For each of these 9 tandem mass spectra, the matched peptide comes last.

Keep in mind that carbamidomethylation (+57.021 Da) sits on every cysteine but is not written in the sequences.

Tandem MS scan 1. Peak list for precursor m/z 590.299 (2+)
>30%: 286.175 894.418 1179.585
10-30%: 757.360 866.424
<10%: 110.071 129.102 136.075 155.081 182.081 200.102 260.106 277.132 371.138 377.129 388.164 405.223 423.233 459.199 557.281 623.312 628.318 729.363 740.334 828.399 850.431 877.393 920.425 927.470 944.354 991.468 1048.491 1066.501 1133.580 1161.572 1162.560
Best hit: RVWDAEHPGL
Probability: 99%
Peak labels: imm. H 110.071 | PG internal 155.081 | y3 286.175 | y4-18 405.223 | y4 423.233 | b4 557.281 | y6 623.312 | b5 628.318 | a6 729.363 | b6-17 740.334 | b6 757.360 | a7 866.424 | b7-17 877.393 | b7 894.418 | b8 991.468 | b9 1048.491 | precursor 1179.585

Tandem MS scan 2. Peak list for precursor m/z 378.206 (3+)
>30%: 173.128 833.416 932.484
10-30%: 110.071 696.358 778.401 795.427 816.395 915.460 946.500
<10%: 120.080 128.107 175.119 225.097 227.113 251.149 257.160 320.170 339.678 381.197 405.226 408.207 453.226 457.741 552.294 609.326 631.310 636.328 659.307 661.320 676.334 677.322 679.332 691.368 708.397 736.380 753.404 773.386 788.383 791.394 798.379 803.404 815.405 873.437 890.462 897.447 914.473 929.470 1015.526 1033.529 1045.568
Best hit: SLHSRFMRV
Probability: 99%
Peak labels: imm. H 110.071 | imm. F 120.080 | a2 173.128 | HS internal 225.097 | LH internal 251.149 | y2-17 257.160 | b3-18 320.170 | HSR internal 381.197 | y3 405.226 | y7-18^2 457.741 | y4 552.294 | y5-17 691.368 | y5 708.397 | y6-17 778.401 | y6 795.427 | y7-18 914.473 | y7-17 915.460 | y7 932.484 | b8 1015.526 | y8 1045.568

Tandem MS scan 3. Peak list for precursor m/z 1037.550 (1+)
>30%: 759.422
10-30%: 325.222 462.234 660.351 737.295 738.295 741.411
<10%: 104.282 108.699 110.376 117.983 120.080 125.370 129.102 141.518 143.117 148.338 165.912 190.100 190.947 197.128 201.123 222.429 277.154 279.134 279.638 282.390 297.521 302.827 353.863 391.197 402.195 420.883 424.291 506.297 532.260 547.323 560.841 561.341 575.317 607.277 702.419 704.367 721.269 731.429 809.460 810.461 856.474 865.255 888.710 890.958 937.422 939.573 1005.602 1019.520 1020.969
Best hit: MGFPVKVPY
Probability: 99%
Peak labels: imm. F 120.080 | PV internal 197.128 | y2 279.134 | PVK internal 325.222 | PVKV internal 424.291 | y4 506.297 | b5 532.260 | b6 660.351 | y6 702.419 | a7 731.429 | b7-18 741.411 | b7 759.422 | b8 856.474

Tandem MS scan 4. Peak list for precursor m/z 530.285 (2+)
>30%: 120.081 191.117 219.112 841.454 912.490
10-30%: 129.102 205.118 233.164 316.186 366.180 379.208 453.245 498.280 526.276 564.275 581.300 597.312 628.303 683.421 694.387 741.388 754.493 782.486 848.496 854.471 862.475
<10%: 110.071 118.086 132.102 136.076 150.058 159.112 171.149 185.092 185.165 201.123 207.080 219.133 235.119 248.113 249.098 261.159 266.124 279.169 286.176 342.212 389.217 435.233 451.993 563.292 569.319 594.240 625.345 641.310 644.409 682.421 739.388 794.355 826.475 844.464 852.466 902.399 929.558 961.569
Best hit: FAFIQHPSL
Probability: 99%
Peak labels: imm. H 110.071 | imm. F 120.081 | y1 132.102 | PS internal 185.092 | a2 191.117 | y2-18 201.123 | b2 219.112 | y2 219.133 | FI-28 internal 233.164 | HP internal 235.119 | FI internal 261.159 | QH internal 266.124 | y3 316.186 | b3 366.180 | IQH internal 379.208 | FIQ internal 389.217 | y4-18 435.233 | y4 453.245 | FIQH internal 526.276 | y5-18 563.292 | y5-17 564.275 | y5 581.300 | y6 694.387 | y7 841.454 | y8 912.490

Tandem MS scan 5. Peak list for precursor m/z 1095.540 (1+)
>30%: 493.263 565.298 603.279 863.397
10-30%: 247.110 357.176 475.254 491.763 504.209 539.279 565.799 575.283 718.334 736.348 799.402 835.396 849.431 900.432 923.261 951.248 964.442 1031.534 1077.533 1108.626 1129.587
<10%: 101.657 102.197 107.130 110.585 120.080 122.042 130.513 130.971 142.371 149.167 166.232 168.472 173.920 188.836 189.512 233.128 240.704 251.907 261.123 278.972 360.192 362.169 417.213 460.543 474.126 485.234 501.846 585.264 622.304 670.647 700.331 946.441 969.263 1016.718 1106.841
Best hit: VM(ox)IGGEPYTL
Probability: 99%
Peak labels: PY-28 internal 233.128 | b2 247.110 | PY internal 261.123 | IGGE internal 357.176 | b3 360.192 | PYT internal 362.169 | b4 417.213 | y4-18 475.254 | y4 493.263 | b6-64 539.279 | a6 575.283 | b6-18 585.264 | b6 603.279 | y5 622.304 | b7 700.331 | y7-18 718.334 | y7 736.348 | a8 835.396 | y8 849.431 | b8 863.397 | b9 964.442 | precursor-64 1031.534 | precursor-18 1077.533

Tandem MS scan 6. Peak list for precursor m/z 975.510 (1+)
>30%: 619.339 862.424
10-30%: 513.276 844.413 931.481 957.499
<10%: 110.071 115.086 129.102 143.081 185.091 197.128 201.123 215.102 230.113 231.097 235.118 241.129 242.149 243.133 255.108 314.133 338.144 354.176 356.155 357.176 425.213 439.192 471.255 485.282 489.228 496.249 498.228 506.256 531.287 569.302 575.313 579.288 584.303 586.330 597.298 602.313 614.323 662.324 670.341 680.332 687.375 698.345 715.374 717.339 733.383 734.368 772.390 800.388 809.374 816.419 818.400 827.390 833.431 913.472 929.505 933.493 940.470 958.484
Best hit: AAVDRTTEL
Probability: 99%
Peak labels: a2 115.086 | b2 143.081 | b3 242.149 | y2-18 243.133 | b4 357.176 | a5 485.282 | b5-17 496.249 | b5 513.276 | a6 586.330 | b6-17 597.298 | y5-17 602.313 | b6 614.323 | y5 619.339 | a7 687.375 | b7-17 698.345 | b7 715.374 | y6-17 717.339 | y6 734.368 | a8 816.419 | b8-17 827.390 | y7 833.431 | b8 844.413 | precursor-18 957.499 | precursor-17 958.484

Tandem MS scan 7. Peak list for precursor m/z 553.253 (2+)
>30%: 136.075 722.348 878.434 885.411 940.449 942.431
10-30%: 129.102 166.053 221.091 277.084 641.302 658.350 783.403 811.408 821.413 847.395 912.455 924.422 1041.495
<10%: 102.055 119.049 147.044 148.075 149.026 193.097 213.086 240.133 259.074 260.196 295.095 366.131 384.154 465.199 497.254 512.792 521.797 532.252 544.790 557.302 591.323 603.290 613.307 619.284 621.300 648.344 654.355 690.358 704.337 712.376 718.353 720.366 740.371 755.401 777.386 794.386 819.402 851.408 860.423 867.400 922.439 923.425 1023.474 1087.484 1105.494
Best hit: YGYTRVAEM(ox)
Probability: 99%
Peak labels: imm. E 102.055 | imm. Y 136.075 | y1 166.053 | a2 193.097 | b2 221.091 | y2-18 277.084 | y2 295.095 | y3 366.131 | b3 384.154 | y4 465.199 | y5-64 557.302 | y5-18 603.290 | a5 613.307 | y5 621.300 | b5 641.302 | y6-64 658.350 | y6-18 704.337 | a6 712.376 | y6 722.348 | b6 740.371 | b7-17 794.386 | b7 811.408 | y7-64 821.413 | y7-18 867.400 | y8-64 878.434 | y7 885.411 | a8 912.455 | b8-18 922.439 | b8-17 923.425 | y8-18 924.422 | b8 940.449 | y8 942.431 | precursor 1105.494

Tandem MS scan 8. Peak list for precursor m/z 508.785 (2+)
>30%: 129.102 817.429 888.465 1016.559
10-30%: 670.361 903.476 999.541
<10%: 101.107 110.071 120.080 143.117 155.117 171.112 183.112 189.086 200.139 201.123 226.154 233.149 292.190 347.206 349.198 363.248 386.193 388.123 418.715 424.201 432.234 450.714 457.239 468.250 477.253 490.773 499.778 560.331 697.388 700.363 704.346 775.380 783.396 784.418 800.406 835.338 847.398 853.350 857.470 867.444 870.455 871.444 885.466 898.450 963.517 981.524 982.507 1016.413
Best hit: KAFGRHSTL
Probability: 99%
Peak labels: a1 101.107 | imm. H 110.071 | imm. F 120.080 | b2-17 183.112 | ST internal 189.086 | b2 200.139 | y2 233.149 | b3 347.206 | b6^2 349.198 | AFGR internal 432.234 | y4 457.239 | precursor-18^2 499.778 | b5 560.331 | y6 670.361 | b6 697.388 | b7 784.418 | y7-17 800.406 | y7 817.429 | a8 857.470 | y8-18 870.455 | y8-17 871.444 | b8 885.466 | y8 888.465 | precursor 1016.559

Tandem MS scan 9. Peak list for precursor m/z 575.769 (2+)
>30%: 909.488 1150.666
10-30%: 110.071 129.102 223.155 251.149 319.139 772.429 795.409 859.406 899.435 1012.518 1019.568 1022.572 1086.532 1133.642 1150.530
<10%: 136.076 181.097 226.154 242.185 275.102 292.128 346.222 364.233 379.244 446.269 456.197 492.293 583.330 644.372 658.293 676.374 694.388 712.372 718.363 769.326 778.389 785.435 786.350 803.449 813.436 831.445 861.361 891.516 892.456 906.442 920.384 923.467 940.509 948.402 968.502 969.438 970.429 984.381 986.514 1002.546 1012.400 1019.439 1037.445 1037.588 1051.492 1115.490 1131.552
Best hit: YQM(ox)EHRASL
Probability: 90%
Peak labels: imm. H 110.071 | imm. Y 136.076 | b2-17 275.102 | b2 292.128 | y4 446.269 | y5 583.330 | y6 712.372 | y7-64 795.409 | y7 859.406 | b6 861.361 | y8-64 923.467 | y8-17 970.429 | b8 1019.439 | precursor 1150.530

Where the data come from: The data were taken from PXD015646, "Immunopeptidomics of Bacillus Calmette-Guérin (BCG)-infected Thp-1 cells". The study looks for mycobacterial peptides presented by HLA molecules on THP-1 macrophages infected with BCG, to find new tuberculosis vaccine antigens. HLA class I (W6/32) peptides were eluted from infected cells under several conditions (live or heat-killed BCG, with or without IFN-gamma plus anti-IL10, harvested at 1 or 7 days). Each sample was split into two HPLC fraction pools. The samples were not digested with a protease. Spectrometer: Orbitrap Fusion Lumos.